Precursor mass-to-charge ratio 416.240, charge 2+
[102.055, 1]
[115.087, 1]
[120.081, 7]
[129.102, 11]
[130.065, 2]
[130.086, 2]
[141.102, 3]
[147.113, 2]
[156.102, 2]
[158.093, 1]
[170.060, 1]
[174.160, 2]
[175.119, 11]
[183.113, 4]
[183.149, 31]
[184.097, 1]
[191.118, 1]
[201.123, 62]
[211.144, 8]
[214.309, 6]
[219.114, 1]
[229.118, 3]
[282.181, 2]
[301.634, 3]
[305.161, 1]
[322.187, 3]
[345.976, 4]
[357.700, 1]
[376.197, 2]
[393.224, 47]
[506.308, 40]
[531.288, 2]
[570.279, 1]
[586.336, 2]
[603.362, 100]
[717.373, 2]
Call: DLPIAFR
Certainty: 99%
Elemental formula: C39H62N10O10 | Theoretical neutral mass: 830.4650 Da | Backbone bonds with an ion: 5 of 6 | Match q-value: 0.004 | Precursor neutral mass: 830.465 Da
Fragment matches: immonium F = 120.081 | y1-NH3 = 158.093 | y1 = 175.119 | LP-CO internal = 183.149 | AF-CO internal = 191.118 | a2 = 201.123 | LP internal = 211.144 | AF internal = 219.114 | b2 = 229.118 | PIA internal = 282.181 | y2-NH3 = 305.161 | y2 = 322.187 | y3-NH3 = 376.197 | y3 = 393.224 | y4 = 506.308 | y5-NH3 = 586.336 | y5 = 603.362

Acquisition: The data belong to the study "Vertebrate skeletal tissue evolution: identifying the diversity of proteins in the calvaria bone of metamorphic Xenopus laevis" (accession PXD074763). Material from Xenopus laevis was analysed. Stage NF60 calvaria cleaned with collagenase/trypsin and dried, chondroitinase-treated, then extracted sequentially with 4 M guanidine (E1) and 0.5 M EDTA (E2). SP3 cleanup and trypsin digestion, reversed-phase nanoLC on UltiMate 3000 with Q Exactive HF-X, HCD. Conditions of this sample: material: calvaria bone (frontoparietal); time: stage NF60 (metamorphic tadpole). Cleaved with trypsin. The experiment used Q Exactive HF-X as its mass spectrometer. Processing: isotope clusters collapsed and converted to charge 1; other peaks left as measured.